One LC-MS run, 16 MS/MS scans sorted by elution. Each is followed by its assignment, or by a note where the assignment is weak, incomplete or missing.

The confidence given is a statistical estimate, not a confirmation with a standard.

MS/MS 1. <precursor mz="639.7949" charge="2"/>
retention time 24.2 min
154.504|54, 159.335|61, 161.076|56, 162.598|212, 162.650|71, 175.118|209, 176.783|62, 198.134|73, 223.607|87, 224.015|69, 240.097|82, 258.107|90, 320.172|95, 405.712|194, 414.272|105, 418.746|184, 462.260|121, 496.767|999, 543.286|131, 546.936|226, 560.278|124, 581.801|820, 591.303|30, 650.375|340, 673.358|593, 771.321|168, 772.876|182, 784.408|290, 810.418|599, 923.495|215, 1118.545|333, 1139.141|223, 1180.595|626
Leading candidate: TSS[Phospho]LHLQQER (0.75); else T[Phospho]SSLHLQQER (0.15); else TS[Phospho]SLHLQQER (0.05)
Localization is not certain.
Peak annotations (best match): 175.118: y1; 258.107: b3-98; 405.712: y6^2; 462.260: y7^2; 496.767: y8-98^2; 560.278: y4; 673.358: y5; 810.418: y6; 923.495: y7

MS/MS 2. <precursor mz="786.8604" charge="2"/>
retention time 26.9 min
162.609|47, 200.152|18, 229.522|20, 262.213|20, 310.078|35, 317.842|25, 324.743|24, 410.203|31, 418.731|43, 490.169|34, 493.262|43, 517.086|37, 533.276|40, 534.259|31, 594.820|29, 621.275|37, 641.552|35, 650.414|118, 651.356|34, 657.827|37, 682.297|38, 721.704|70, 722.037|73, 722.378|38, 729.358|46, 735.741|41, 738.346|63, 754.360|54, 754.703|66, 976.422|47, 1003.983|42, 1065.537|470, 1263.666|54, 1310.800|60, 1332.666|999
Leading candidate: AAS[Phospho]PTPSTTSVSASTK (0.90)
Calculated monoisotopic mass: 1571.7080 Da
Backbone bonds with an ion: 3 of 15
Peak annotations: 310.078: b3; 410.203: b5-98; 490.169: b5-18; 493.262: y5; 533.276: y11^2; 1065.537: y11; 1263.666: y13; 1332.666: y14-98

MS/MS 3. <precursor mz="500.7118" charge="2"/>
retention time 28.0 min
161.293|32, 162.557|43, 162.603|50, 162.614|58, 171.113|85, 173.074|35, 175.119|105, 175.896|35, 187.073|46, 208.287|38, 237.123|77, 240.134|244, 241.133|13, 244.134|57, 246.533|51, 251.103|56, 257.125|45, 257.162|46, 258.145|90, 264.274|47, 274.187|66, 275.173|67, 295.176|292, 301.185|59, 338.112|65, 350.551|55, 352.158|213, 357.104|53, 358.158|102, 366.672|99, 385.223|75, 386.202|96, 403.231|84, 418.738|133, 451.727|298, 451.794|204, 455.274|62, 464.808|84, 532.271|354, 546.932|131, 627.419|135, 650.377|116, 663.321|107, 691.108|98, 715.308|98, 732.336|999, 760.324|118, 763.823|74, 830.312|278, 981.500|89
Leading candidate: GLS[Phospho]MEQQK (0.99)
Calculated monoisotopic mass: 999.4096 Da
Backbone bonds with an ion: 5 of 7
Peak annotations: 171.113: b2; 240.134: b3-98; 257.125: int QQ; 257.162: y2-18; 258.145: y2-17; 275.173: y2; 338.112: b3; 366.672: y6-98^2; 385.223: y3-18; 386.202: y3-17; 403.231: y3; 451.727: p-98^2; 532.271: y4; 663.321: y5; 732.336: y6-98; 830.312: y6

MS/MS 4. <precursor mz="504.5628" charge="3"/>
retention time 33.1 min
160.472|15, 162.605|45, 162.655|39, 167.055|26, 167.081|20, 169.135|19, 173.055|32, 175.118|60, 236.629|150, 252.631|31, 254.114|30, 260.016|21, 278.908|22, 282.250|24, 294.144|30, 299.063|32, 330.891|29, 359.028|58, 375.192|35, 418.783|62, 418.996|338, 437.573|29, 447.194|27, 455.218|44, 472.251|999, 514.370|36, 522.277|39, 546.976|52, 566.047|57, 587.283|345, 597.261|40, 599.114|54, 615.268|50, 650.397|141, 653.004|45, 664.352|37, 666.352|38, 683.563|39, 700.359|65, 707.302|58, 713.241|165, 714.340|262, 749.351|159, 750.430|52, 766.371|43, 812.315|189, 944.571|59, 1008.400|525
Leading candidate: SKSAS[Phospho]GDVLDPAER (0.35); else SKS[Phospho]ASGDVLDPAER (0.35); else S[Phospho]KSASGDVLDPAER (0.20)
Localization is not certain.
Peak annotations (best match): 173.055: int GD; 175.118: y1; 236.629: y4^2; 294.144: y5^2; 375.192: y3; 455.218: y4-17; 472.251: y4; 587.283: y5; 615.268: b7-98; 700.359: y6; 713.241: b7; 714.340: b8-98; 812.315: b8

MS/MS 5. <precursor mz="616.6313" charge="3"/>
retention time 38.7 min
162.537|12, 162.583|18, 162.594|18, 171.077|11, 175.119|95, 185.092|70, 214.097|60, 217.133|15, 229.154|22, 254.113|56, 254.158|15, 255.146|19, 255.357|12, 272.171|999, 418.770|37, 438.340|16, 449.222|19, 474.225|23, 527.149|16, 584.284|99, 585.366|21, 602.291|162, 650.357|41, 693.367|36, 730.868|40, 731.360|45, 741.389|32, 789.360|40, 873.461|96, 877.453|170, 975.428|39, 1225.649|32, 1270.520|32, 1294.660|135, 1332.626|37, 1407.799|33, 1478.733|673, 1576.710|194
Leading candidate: SPS[Phospho]AERGPIPFNKDPR (0.70); else S[Phospho]PSAERGPIPFNKDPR (0.20)
Localization is not certain.
Peak annotations (best match): 175.119: y1; 185.092: b2; 254.113: b3-98; 254.158: y2-18; 255.146: y2-17; 272.171: y2; 602.291: int PFNKD; 731.360: b13^2; 873.461: y7; 877.453: b9-98; 975.428: b9; 1478.733: b14-98; 1576.710: b14

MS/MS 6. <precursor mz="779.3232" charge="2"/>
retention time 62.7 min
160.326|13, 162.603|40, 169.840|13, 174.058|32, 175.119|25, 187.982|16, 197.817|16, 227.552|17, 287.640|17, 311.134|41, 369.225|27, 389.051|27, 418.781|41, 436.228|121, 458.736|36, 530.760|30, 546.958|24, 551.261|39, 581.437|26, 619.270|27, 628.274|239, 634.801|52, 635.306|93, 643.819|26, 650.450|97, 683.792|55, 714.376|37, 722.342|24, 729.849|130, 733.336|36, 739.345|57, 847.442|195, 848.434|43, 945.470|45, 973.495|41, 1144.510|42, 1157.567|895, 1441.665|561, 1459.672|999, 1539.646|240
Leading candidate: [Acetyl]-MEPSGS[Phospho]PAKDNFR (0.98)
Calculated monoisotopic mass: 1556.6331 Da
Backbone bonds with an ion: 6 of 12
Peak annotations: 174.058: b1; 175.119: y1; 436.228: y3; 458.736: y8-98^2; 530.760: y10-98^2; 551.261: y4; 619.270: y11-18^2; 628.274: y11^2; 643.819: y12-98^2; 683.792: y12-18^2; 847.442: y7; 973.495: y9-98; 1157.567: y11-98

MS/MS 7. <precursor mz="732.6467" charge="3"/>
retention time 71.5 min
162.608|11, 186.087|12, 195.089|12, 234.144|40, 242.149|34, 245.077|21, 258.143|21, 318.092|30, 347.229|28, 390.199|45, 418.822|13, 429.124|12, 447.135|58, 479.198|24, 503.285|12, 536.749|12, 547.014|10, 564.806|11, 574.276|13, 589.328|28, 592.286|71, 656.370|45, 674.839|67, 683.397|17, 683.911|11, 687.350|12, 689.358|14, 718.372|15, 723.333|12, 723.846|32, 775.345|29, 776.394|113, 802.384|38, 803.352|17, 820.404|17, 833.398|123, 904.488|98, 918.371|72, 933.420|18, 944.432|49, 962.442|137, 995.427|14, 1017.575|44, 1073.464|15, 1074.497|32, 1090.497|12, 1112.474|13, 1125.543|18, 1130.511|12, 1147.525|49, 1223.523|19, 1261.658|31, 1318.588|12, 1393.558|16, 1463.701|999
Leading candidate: GHNTS[Phospho]IIDMGQEDENQLSK (0.65); else GHNT[Phospho]SIIDMGQEDENQLSK (0.35)
Localization is not certain.
Peak annotations (best match): 195.089: b2; 234.144: y2; 347.229: y3; 479.198: b5-98; 536.749: y9-18^2; 589.328: y5; 592.286: b6-98; 718.372: y6; 775.345: a7; 803.352: b7; 820.404: b8-98; 833.398: y7; 918.371: b8; 944.432: y8-18; 962.442: y8; 1073.464: y9-17; 1090.497: y9; 1130.511: y10-17; 1147.525: y10

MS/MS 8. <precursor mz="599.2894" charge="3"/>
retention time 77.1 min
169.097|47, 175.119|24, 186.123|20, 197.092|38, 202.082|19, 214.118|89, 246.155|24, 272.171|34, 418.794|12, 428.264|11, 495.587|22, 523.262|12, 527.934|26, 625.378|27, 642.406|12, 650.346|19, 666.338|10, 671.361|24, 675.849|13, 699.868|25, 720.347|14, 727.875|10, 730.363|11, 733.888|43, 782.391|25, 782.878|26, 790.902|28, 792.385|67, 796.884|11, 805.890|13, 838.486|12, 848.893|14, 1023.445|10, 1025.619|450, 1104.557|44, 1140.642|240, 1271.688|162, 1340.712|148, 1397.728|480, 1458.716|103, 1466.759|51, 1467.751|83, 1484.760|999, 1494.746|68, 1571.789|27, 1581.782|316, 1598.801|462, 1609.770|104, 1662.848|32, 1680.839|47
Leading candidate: VNSGS[Phospho]MDGLNVTLRPR (0.55); else VNS[Phospho]GSMDGLNVTLRPR (0.40)
Localization is not certain.
Peak annotations (best match): 175.119: y1; 186.123: a2; 197.092: b2-17; 202.082: int NS; 214.118: b2; 272.171: y2; 428.264: y7^2; 625.378: y5-17; 642.406: y5; 838.486: y7-17; 848.893: y15^2; 1025.619: y9; 1140.642: y10; 1271.688: y11; 1340.712: y12-98; 1397.728: y13-98; 1484.760: y14-98; 1598.801: y15-98
Probably co-isolated: TGTYRQLFHPEQLITGKEDAANNYAR/5 at m/z 599.50, with 246.155: y2; 523.262: y4; 1023.445: y9; 1104.557: b9; 1458.716: b12; 1571.789: b13

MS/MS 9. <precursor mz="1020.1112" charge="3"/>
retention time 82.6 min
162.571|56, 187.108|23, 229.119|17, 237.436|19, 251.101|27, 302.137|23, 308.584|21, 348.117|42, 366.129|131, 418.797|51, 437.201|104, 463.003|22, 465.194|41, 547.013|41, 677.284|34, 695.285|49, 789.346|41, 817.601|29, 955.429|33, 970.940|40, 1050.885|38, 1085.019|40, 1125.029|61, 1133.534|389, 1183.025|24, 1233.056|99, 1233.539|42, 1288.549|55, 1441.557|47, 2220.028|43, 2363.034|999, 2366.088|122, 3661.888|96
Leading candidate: YSDVETPPSATGYSYAEDSDSGVRS[Phospho]PLK (0.40); else YSDVETPPSATGYSYAEDSDS[Phospho]GVRSPLK (0.05); else YSDVETPPSATGYSYAEDS[Phospho]DSGVRSPLK (0.05); else something unlisted (0.50)
Localization is not certain.
Peak annotations (best match): 251.101: b2; 348.117: b3-18; 366.129: b3; 437.201: a4; 465.194: b4; 677.284: b6-18; 695.285: b6; 1085.019: y21-98^2; 1133.534: y22-98^2; 1233.056: y23^2; 1288.549: y24-18^2

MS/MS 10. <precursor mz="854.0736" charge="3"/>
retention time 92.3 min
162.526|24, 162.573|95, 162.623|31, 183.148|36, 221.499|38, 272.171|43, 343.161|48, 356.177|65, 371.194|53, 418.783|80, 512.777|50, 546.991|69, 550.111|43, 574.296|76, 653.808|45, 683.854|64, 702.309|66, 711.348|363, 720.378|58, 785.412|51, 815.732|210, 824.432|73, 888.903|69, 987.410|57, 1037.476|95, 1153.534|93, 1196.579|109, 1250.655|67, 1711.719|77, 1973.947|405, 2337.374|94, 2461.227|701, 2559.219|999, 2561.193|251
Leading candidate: TS[Phospho]SLVHSDSSLGLGDSLLHNSTPR (0.20); else T[Phospho]SSLVHSDSSLGLGDSLLHNSTPR (0.20); else TSS[Phospho]LVHSDSSLGLGDSLLHNSTPR (0.15); else TSSLVHS[Phospho]DSSLGLGDSLLHNSTPR (0.15); else something unlisted (0.30)
Localization is not certain.
Peak annotations (best match): 272.171: y2; 343.161: int GLGD; 356.177: y6^2; 371.194: b4-98; 512.777: y9^2; 574.296: y5; 683.854: y13^2; 702.309: b14-18^2; 711.348: y6; 824.432: y7; 1153.534: b12-98

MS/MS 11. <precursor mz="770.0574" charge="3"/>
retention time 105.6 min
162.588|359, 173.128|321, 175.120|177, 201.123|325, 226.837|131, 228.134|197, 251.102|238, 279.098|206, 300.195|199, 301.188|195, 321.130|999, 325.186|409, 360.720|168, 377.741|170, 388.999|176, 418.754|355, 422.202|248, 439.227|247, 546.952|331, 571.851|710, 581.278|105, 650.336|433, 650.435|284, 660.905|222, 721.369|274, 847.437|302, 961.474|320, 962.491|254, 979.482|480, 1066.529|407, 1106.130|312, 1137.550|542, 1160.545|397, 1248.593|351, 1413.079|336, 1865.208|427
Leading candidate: TVVQGAQYPVQASPTLLSS[Phospho]PGK (0.45); else TVVQGAQYPVQASPTLLS[Phospho]SPGK (0.40)
Localization is not certain.
Peak annotations (best match): 173.128: a2; 201.123: b2; 300.195: b3; 301.188: y3; 325.186: int PVQ; 847.437: b8; 961.474: y9-18; 979.482: y9; 1066.529: y10; 1137.550: y11; 1248.593: y12-17

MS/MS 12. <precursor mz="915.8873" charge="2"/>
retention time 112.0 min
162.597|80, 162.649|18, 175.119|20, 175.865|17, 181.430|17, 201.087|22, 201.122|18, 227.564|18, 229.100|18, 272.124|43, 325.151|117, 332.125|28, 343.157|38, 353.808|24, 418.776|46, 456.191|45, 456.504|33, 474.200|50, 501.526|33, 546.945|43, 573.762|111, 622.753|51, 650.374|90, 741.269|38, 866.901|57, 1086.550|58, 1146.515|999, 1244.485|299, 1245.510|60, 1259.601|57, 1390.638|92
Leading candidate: EAAAMLPMQFHS[Phospho]FDR (0.99)
Calculated monoisotopic mass: 1829.7630 Da
Backbone bonds with an ion: 7 of 14
Peak annotations: 175.119: y1; 201.087: b2; 229.100: int PM; 272.124: b3; 325.151: b4-18; 343.157: b4; 456.191: b5-18; 474.200: b5; 573.762: y9-98^2; 622.753: y9^2; 741.269: y5; 866.901: p-98^2; 1146.515: y9-98; 1244.485: y9; 1259.601: y10-98; 1390.638: y11-98

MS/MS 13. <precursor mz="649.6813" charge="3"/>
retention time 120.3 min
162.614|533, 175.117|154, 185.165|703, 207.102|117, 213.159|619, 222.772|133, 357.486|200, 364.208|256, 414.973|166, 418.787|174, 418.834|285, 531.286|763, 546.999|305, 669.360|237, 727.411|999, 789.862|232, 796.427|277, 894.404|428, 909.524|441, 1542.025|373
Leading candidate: VLISVATQQIS[Phospho]PVQIDR (0.90)
Calculated monoisotopic mass: 1946.0238 Da
Backbone bonds with an ion: 5 of 16
Peak annotations: 175.117: y1; 185.165: a2; 213.159: b2; 364.208: y6^2; 531.286: y4; 669.360: y12-98^2; 727.411: y6; 796.427: y7-98; 894.404: y7; 909.524: y8-98

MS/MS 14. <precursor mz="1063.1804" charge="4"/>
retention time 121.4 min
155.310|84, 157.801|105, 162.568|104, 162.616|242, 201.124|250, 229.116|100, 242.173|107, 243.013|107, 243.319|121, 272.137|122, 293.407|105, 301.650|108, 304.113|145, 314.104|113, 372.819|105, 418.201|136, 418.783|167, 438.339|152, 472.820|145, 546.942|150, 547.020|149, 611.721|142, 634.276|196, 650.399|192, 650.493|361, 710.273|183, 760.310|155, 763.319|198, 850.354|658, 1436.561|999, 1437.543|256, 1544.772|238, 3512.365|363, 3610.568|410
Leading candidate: EVTSDESLPYFSHGQDSQEYFVST[Phospho]PEDNMSESEEGGR (0.20); else EVTSDES[Phospho]LPYFSHGQDSQEYFVSTPEDNMSESEEGGR (0.10); else EVTS[Phospho]DESLPYFSHGQDSQEYFVSTPEDNMSESEEGGR (0.05); else EVTSDESLPYFSHGQDS[Phospho]QEYFVSTPEDNMSESEEGGR (0.05); else something unlisted (0.60)
Localization is not certain.
Peak annotations (best match): 201.124: a2; 229.116: b2; 272.137: y3-17; 304.113: int TSD; 418.201: y4; 634.276: y6; 710.273: y13-17^2; 760.310: y14-98^2; 763.319: y7; 850.354: y8; 1436.561: y13

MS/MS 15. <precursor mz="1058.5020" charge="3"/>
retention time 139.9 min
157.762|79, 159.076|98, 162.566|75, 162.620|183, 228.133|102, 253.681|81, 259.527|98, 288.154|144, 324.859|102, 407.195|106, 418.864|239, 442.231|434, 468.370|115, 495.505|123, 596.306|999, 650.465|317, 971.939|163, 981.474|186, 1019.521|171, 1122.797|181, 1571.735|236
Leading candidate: NLSSPEQLTQFQTQVQTGS[Phospho]PPAGTPGPGPTA (0.30); else NLSS[Phospho]PEQLTQFQTQVQTGSPPAGTPGPGPTA (0.15); else something unlisted (0.55)
Localization is not certain.
Peak annotations (best match): 159.076: int TG; 228.133: b2; 288.154: y3; 442.231: y5; 596.306: y7; 1019.521: y12; 1571.735: y17

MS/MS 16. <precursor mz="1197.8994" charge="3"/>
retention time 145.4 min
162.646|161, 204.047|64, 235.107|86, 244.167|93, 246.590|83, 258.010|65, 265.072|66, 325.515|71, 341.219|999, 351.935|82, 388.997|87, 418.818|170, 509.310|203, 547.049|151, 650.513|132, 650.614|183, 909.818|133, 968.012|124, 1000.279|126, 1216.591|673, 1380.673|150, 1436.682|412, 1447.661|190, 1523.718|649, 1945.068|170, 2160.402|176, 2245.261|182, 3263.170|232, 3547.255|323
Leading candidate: AYLGPGSTS[Phospho]PVELITNSTSISGYGSGYQTNPAPPK (0.35); else AYLGPGS[Phospho]TSPVELITNSTSISGYGSGYQTNPAPPK (0.05); else something unlisted (0.60)
Localization is not certain.
Peak annotations (best match): 235.107: b2; 244.167: y2; 341.219: y3; 509.310: y5; 1216.591: y12; 1436.682: y14; 1523.718: y15

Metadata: The sample comes from Carassius carassius. The proteins were cleaved with trypsin. Recorded on Q Exactive.